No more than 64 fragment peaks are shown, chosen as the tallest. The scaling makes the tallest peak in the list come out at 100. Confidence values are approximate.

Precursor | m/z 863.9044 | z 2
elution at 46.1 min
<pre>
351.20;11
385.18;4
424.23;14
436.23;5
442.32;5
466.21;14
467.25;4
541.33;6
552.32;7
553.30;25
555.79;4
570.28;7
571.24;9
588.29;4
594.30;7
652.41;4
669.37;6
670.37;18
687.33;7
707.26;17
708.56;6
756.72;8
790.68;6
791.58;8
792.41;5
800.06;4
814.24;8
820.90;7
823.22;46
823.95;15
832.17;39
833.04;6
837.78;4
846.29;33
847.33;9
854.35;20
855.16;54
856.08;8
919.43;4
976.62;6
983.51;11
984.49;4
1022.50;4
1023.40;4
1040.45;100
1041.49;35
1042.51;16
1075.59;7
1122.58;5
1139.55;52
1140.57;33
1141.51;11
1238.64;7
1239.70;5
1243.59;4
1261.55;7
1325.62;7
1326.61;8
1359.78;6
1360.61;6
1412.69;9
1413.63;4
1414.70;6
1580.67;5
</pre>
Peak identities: y3 +GM[Oxidation]K at 351.20 | y4 +D at 466.21 | y5 +Q at 594.30 | y6 +L at 707.26 | y7 +M[Oxidation] at 854.35 | y8 +E at 983.51 | y9 +G at 1040.45 | y10 +V at 1139.55 | y11 +V at 1238.64 | y12 +S at 1325.62 | y13 +S at 1412.69 | y14++ +V at 756.72 | y15++ +S at 800.06 | b6 at 588.29 | b7 +V at 687.33 | b12 at 1261.55 | y9-H2O at 1022.50 | y10-NH3 at 1122.58 | b4-NH3 at 385.18 | b6-NH3 at 571.24 | b7-H2O at 669.37 | b7-NH3 at 670.37 | b12-H2O at 1243.59 | precursor-H2O++ at 855.16 | y4 iso1 at 467.25 | y8 iso1 at 984.49 | y9 iso1 at 1041.49 | y10 iso1 at 1140.57 | y11 iso1 at 1239.70 | y13 iso1 at 1413.63
Putative peptide: QSVSSVVGEM[Oxidation]LQDGM[Oxidation]K
Match confidence: 99%
Other candidates: none
Mods: oxidation on M10 and oxidation on M15
Formula: C69H119N19O28S2
Calculated monoisotopic mass: 1725.7913 Da
Explained intensity: 57%
Bonds covered: 13 of 15
Neutral mass: 1725.794 Da
Stretches of unproven order: G14-K16

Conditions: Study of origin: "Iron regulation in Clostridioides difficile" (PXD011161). The sample under study is from Clostridioides difficile 050-P50-2011. The sample: material: cells (cytoplasmic proteome); genotype: wild type; treatment: high iron; dose: 15 µM iron; time: exponential growth phase; medium: Clostridium difficile minimal medium (CDMM). The digestion used trypsin. The spectra come from LTQ Orbitrap Elite, and fragmentation was by CID. Fragment tolerance: 0.5 m/z.